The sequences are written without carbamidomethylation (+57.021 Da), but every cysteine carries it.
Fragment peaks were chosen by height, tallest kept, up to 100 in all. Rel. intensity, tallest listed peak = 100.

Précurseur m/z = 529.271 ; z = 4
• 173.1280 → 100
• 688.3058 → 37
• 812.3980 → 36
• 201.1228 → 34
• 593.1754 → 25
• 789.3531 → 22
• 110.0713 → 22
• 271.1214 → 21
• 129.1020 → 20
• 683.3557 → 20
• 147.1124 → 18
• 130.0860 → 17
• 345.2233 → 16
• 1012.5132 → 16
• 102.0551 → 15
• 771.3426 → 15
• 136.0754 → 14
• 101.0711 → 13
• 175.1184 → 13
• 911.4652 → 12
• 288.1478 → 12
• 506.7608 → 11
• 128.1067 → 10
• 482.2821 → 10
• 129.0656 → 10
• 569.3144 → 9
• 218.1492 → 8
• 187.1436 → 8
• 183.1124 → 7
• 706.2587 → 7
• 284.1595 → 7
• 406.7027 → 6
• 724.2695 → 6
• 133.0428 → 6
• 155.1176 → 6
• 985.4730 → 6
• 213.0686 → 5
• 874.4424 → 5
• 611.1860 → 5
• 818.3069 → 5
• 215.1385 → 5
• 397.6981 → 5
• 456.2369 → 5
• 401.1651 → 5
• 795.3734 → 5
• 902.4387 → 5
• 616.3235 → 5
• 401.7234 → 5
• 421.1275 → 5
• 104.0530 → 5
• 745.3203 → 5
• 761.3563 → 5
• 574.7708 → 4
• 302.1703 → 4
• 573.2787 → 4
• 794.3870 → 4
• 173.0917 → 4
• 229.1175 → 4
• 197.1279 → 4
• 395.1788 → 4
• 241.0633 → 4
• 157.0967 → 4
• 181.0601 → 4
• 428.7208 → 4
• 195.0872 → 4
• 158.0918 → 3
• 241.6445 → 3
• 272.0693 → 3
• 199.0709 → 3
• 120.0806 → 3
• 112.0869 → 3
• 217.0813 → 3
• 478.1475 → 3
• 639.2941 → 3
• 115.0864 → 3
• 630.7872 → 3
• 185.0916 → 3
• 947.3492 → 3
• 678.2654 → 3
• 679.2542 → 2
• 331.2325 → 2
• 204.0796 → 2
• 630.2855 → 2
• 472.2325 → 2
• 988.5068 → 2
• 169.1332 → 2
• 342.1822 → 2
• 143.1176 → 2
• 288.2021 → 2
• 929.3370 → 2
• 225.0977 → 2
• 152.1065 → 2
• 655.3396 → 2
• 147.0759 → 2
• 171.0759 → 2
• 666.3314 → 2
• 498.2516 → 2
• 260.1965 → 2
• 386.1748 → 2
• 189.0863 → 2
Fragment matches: 175.1184 -> y1 +R, 288.2021 -> y2 +L, 345.2233 -> y3 +G, 482.2821 -> y4 +H, 241.6445 -> y4^2, 569.3144 -> y5 +S, 683.3557 -> y6 +N, 342.1822 -> y6^2, 812.3980 -> y7 +E, 406.7027 -> y7^2, 911.4652 -> y8 +V, 456.2369 -> y8^2, 1012.5132 -> y9 +T, 506.7608 -> y9^2, 288.1478 -> b2 +MR, 472.2325 -> b4 +PS, 573.2787 -> b5 +T, 688.3058 -> b6 +D, 789.3531 -> b7 +T, 395.1788 -> b7^2, 902.4387 -> b8 +L, 158.0918 -> y1-17, 666.3314 -> y6-17, 794.3870 -> y7-18, 795.3734 -> y7-17, 397.6981 -> y7-18^2, 498.2516 -> y9-17^2, 271.1214 -> b2-17, 771.3426 -> b7-18, 386.1748 -> b7-18^2, 985.4730 -> b9-18, 761.3563 -> a7, 874.4424 -> a8, 157.0967 -> int. PS-28, 171.0759 -> int. ST-18, 173.1280 -> int. TV-28, 183.1124 -> int. TV-18, 185.0916 -> int. PS, 187.1436 -> int. TL-28, 189.0863 -> int. ST, 195.0872 -> int. HG, 197.1279 -> int. TL-18, 199.0709 -> int. TD-18, 201.1228 -> int. TV, 215.1385 -> int. TL, 217.0813 -> int. TD, 225.0977 -> int. SH, 229.1175 -> int. VE, 284.1595 -> int. TVT-18, 302.1703 -> int. TVT, 401.1651 -> int. PSTD, 102.0551 -> E immonium, 104.0530 -> M immonium, 110.0713 -> H immonium, 112.0869 -> R-17 immonium
Peptide call: MRPSTDTLTVTVENSHGLR - 99%
Mods: none
Formula: C87H148N28O31S
Calculated mass: 2113.0586 Da
Matched intensity: 68%
Backbone bonds with an ion: 15 of 18
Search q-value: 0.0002
Precursor neutral mass: 2113.055 Da
Residues the ladder does not order: M1-R2, P3-S4, T9-V10

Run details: Origin (species): Rattus norvegicus. Sample conditions: method: nanoLC-MS/MS, data-dependent acquisition, label-free. Enzymatic digestion was performed using trypsin.